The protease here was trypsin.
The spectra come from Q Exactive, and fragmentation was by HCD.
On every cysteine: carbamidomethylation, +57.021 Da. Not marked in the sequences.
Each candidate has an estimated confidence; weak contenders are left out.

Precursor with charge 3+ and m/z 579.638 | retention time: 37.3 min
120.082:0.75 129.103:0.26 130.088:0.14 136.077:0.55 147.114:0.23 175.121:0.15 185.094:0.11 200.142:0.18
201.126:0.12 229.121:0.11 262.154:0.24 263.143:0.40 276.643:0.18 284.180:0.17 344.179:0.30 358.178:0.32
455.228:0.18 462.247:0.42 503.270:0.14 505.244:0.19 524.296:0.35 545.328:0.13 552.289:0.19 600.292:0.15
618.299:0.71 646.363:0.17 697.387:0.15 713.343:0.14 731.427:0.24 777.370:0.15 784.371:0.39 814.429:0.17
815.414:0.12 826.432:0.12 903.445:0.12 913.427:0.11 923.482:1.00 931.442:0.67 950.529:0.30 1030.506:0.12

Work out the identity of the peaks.
y1 at 147.114 | y2 at 284.180 | y5 at 697.387 | y6 at 826.432 | y7 at 923.482 | y7(2+) at 462.247 | b4 at 455.228 | b5 at 618.299 | b6(2+) at 358.178 | b7 at 814.429 | y1-H2O at 129.103 | y1-NH3 at 130.088 | y8-NH3(2+) at 503.270 | b5-H2O at 600.292 | a2 at 185.094 | immonium Y at 136.077

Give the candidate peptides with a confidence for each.
DPNKYPVPENWLHK (99%)